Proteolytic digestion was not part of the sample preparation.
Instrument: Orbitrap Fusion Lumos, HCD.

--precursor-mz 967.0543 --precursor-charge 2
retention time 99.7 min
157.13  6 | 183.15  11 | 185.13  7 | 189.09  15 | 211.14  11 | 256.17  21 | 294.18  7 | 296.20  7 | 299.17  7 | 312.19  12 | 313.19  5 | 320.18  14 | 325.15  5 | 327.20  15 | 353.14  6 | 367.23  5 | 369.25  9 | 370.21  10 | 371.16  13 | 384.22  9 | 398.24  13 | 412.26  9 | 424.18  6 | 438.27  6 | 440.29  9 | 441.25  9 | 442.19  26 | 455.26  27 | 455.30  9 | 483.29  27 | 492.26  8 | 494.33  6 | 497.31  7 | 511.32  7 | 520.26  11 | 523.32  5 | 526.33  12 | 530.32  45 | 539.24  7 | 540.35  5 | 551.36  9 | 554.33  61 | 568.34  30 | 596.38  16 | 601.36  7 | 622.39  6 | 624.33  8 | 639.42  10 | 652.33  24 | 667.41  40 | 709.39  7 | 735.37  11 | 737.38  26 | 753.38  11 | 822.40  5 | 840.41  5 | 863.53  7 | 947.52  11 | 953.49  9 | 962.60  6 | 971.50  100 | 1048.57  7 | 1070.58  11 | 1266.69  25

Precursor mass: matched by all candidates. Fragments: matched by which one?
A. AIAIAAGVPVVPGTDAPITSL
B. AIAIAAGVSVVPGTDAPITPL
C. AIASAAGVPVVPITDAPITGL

Choice A (AIAIAAGVPVVPGTDAPITSL).

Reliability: confident
Assigned peaks: a2+ 157.13 | b2+ 185.13 | b3+ 256.17 | PIT-H2O internal 294.18 | VPV internal 296.20 | AAGV internal 299.17 | PIT internal 312.19 | IAAG internal 313.19 | y3+ 320.18 | AIAA internal 327.20 | b4+ 369.25 | PGTD internal 371.16 | b5+ 440.29 | PGTDA internal 442.19 | b6+ 511.32 | y5+ 530.32 | PGTDAP internal 539.24 | a7+ 540.35 | b7+ 568.34 | y6+ 601.36 | a8+ 639.42 | b8+ 667.41 | b10+ 863.53 | y10-H2O+ 953.49 | b11+ 962.60 | y10+ 971.50 | y11+ 1070.58 | y13+ 1266.69